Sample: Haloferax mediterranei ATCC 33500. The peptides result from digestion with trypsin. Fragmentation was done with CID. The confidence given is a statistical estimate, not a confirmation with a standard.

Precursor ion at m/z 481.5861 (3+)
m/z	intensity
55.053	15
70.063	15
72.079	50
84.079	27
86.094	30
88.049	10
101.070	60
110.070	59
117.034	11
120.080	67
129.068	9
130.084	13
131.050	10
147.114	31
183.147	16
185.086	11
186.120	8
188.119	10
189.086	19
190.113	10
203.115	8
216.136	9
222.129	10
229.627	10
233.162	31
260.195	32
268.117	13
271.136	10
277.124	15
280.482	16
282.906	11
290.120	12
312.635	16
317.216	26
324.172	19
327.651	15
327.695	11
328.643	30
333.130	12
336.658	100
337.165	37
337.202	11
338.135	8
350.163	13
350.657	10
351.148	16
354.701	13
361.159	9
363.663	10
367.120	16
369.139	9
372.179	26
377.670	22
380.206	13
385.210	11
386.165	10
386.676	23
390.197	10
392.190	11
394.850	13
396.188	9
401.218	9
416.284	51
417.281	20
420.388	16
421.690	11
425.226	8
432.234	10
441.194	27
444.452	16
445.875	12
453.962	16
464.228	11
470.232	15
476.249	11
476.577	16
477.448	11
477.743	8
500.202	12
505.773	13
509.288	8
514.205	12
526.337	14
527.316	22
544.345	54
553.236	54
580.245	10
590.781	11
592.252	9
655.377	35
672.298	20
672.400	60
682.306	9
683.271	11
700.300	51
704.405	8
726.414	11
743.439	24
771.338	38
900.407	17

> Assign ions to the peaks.
y1: 147.114
y2: 260.195
y3: 317.216
y4: 416.284
y5: 544.345
y6: 672.400
y7: 743.439
b3: 324.172
b5: 553.236
b5++: 277.124
b6: 700.300
b6++: 350.657
b7: 771.338
y1-NH3: 130.084
y5-NH3: 527.316
y6-NH3: 655.377
y7-NH3: 726.414
b5-H2O++: 268.117
b6-H2O: 682.306
b6-NH3: 683.271
b8-H2O++: 441.194
HNDF internal: 514.205
immonium V: 72.079
immonium L/I: 86.094
immonium Q: 101.070
immonium H: 110.070
immonium F: 120.080

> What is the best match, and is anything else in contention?
SVHNDFAQQVGLK 99%

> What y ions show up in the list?
y1, y2, y3, y4, y5, y6 and y7.